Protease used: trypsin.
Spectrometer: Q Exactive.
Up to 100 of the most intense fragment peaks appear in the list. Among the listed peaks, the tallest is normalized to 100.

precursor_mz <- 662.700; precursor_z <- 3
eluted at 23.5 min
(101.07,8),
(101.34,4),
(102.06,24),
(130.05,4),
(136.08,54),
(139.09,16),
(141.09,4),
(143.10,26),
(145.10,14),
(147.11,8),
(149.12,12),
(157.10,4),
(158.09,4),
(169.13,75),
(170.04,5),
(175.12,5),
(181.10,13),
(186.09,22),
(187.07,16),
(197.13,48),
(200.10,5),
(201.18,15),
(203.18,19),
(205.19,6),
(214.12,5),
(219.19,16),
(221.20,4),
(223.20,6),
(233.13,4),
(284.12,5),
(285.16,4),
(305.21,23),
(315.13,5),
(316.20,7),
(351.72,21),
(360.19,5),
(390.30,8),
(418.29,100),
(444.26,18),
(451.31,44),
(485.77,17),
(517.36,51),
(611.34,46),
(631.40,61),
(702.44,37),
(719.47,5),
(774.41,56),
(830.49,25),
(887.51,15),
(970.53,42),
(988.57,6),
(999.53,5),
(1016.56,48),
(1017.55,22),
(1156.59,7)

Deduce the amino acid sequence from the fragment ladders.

The neutral mass of the precursor (m/z 662.700, 3+) is 1985.078 Da.

Stepping through the y ions from the C-terminus, beginning from water plus a proton (19.018):
y1 451.31: +432.29 = K(+304.21)
y2 611.34: +160.03 = C(+57.02)
y3 774.41: +163.07 = Y
y5 970.53: +196.12 = a gap consistent with P + V
y(n) 1156.59: +186.06 = a gap consistent with W, or A + D, or E + G
How far from the last y ion to MH+? 829.50 = a stretch that the mass alone does not identify

b ladder, starting at 1.007 for a proton, read from the N-terminus:
b1 418.29: +417.28 = L/I with the terminal +304.21
b2 517.36: +99.07 = V
b3 631.40: +114.04 = N
b4 702.44: +71.04 = A
b5 830.49: +128.05 = Q
b6 887.51: +57.02 = G
b7 1016.56: +129.05 = E

These steps get as far as [iTRAQ8plex]-LVNAQGE<196.12>YC[Carbamidomethyl]K[iTRAQ8plex], leaving the gaps open. Each L may be isoleucine.

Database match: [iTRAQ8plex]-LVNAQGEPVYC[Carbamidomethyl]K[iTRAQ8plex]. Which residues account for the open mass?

196.12 = PV (calculated 196.121)
Total: 1985.087 Da calculated, 1985.078 Da from the precursor.

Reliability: firm, 99%
Peak assignments: 101.07: imm. Q; 102.06: imm. E; 136.08: imm. Y; 158.09: NA-CO internal; 169.13: PV-CO internal; 186.09: NA internal; 187.07: GE internal; 197.13: PV internal; 200.10: AQ internal; 214.12: VN internal; 284.12: GEP internal; 315.13: QGE internal; 360.19: PVY internal; 390.30: a1; 418.29: b1; 451.31: y1; 485.77: y5++; 517.36: b2; 611.34: y2; 631.40: b3; 702.44: b4; 774.41: y3; 830.49: b5; 887.51: b6; 970.53: y5; 988.57: a7; 999.53: b7-NH3; 1016.56: b7; 1156.59: y7